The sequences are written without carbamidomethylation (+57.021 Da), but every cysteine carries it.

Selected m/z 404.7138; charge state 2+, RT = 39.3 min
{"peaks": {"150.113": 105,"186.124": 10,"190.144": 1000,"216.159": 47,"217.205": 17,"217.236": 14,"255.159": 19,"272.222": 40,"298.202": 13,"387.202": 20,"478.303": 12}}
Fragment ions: y4 at 478.303
Peptide call: DGSAFALK
ID confidence: 60%

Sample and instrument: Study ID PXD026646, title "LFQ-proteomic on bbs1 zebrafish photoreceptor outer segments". Species sampled: Danio rerio. Experimental condition: material: photoreceptor outer segments (retina); genotype: bbs1 knockout; time: adult, 5 months; extract: sucrose gradient enriched outer segments. Cleavage enzyme: trypsin. Acquisition: HCD on Q Exactive HF.